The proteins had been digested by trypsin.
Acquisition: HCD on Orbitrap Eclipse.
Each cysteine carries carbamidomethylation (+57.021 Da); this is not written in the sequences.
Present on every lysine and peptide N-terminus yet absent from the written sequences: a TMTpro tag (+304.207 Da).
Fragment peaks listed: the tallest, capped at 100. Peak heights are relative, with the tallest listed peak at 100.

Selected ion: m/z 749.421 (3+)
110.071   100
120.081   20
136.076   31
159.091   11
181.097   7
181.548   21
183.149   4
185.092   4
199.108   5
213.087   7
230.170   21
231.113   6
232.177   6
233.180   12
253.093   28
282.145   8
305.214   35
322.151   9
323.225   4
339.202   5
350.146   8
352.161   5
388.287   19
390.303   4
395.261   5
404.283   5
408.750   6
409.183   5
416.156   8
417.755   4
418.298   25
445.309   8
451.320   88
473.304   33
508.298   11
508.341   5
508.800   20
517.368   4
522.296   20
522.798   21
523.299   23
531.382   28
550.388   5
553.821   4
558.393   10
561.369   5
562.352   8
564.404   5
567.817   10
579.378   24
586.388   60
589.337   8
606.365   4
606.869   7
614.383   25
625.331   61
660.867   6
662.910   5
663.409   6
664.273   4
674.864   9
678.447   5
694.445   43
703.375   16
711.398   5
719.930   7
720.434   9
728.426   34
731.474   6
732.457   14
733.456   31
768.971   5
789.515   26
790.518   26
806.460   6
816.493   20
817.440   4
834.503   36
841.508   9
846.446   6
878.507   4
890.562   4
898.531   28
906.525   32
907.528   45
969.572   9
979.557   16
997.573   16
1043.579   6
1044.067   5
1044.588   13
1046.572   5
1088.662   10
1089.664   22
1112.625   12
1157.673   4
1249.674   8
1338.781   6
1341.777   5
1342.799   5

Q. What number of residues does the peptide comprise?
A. Residue count: 14.

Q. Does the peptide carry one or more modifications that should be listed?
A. Nope.

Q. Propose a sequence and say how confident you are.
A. PAIFTYHDVGLNYK (prob. 99%)

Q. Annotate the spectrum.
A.
- 451.32: y1
- 614.38: y2
- 728.43: y3
- 841.51: y4
- 898.53: y5
- 1112.63: y7
- 473.30: b2
- 586.39: b3
- 733.46: b4
- 834.50: b5
- 997.57: b6
- 567.82: b7++
- 625.33: b8++
- 674.86: b9++
- 703.38: b10++
- 711.40: y3-NH3
- 816.49: b5-H2O
- 979.56: b6-H2O
- 445.31: a2
- 558.39: a3
- 969.57: a6
- 253.09: internal HD
- 352.16: internal HDV
- 409.18: internal HDVG
- 416.16: internal YHD
- 110.07: imm(H)
- 120.08: imm(F)
- 136.08: imm(Y)
- 305.21: intact tag

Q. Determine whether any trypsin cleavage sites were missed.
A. No missed sites.

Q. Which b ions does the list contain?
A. b2, b3, b4, b5, b6, b7, b8, b9 and b10.